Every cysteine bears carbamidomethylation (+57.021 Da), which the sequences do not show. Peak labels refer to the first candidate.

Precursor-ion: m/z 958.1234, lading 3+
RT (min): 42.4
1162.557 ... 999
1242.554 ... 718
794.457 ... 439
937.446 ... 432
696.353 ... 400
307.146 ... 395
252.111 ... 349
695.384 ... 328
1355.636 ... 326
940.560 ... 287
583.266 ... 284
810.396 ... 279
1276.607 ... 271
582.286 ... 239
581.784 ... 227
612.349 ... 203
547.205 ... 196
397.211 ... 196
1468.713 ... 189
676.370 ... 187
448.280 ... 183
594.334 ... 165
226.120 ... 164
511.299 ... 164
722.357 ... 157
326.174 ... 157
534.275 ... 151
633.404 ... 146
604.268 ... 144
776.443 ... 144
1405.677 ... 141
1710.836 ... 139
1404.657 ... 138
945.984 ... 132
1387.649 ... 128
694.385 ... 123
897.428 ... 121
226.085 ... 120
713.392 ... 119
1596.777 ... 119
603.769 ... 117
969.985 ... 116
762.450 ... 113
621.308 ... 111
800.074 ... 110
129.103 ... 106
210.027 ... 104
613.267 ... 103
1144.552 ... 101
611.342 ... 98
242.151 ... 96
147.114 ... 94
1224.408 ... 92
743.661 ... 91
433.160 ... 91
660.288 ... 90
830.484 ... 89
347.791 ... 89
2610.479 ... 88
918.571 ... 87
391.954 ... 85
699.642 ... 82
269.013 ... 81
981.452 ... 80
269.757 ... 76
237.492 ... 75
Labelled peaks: 147.114: y1+ +K | 307.146: y2+ +C | 534.275: y4+ +NI | 621.308: y5+ +S | 722.357: y6+ +T | 937.446: y8+ +SQ | 1162.557: y10+ +PQ | 581.784: y10++ | 1276.607: y11+ +N | 1404.657: y12+ +Q | 252.111: b2+ +HN | 583.266: b5+ +PYA | 696.353: b6+ +I | 810.396: b7+ +N | 897.428: b8+ +S | 1242.554: b11+ +TED | 1355.636: b12+ +L | 1468.713: b13+ +L | 1596.777: b14+ +Q | 1710.836: b15+ +N | 129.103: y1-H2O+ | 1144.552: y10-H2O+ | 1387.649: y12-NH3+ | 981.452: b9-NH3+ | 613.267: b11-NH3++ | 226.120: PQ internal | 242.151: LQ internal | 433.160: STED internal | 582.286: y10++ M+1
Candidate: HNPYAINSTEDLLQNPQSQTSNICK (0.99)
Molecular formula: C120H190N36O44S; Mass error: +0.9 ppm; Backbone bonds with an ion: 16 of 24; Protein match: GATOR complex protein NPRL3 (LOC113496034, A0A7E5VRX3); Position in protein: 42-66

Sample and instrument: Species of origin: Trichoplusia ni. Recorded for this sample: strain: High Five cells; material: purified recombinant human UBR4/KCMF1/CALM1 complex with copurified insect proteins; extract: HisTrap affinity and size-exclusion purification. Digestion protease: trypsin. Recorded with HCD fragmentation (instrument: Orbitrap Exploris 480).